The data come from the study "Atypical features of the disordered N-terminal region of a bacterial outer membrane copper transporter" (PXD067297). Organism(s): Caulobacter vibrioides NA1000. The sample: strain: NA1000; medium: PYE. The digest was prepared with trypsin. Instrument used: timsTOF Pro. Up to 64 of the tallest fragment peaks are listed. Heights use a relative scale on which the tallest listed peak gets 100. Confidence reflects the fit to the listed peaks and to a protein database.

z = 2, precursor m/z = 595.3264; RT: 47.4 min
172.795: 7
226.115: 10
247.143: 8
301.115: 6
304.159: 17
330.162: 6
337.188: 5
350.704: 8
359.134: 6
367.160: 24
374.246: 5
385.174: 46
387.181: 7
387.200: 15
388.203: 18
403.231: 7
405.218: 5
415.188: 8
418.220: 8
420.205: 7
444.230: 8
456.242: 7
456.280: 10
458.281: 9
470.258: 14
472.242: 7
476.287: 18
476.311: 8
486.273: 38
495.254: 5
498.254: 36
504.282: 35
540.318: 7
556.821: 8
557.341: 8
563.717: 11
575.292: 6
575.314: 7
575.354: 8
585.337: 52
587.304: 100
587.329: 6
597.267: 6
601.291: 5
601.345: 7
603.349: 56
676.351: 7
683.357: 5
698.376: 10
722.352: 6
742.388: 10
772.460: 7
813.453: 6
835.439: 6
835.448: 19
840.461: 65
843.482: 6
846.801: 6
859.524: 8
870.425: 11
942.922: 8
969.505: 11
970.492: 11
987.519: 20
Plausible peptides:
1. VFGVTVPASELA, probability 85%
Elemental formula: C55H88N12O17
Theoretical neutral mass: 1188.6390 Da
Mass error: -0.7 ppm
Explained intensity: 55%
Backbone bonds with an ion: 5 of 11
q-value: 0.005
Cleavage: one end was not made by the enzyme
Order taken from the database: V1-F2, G3-V4, P7-E10, L11-A12
Assigned peaks: 247.143 (b2) | 385.174 (PASE internal) | 403.231 (b4) | 472.242 (y5-H2O) | 476.287 (a5) | 486.273 (b5-H2O) | 498.254 (PASEL internal) | 504.282 (b5) | 575.354 (a6) | 585.337 (b6-H2O) | 587.304 (y6) | 603.349 (b6) | 840.461 (b9-H2O) | 969.505 (b10-H2O) | 987.519 (b10)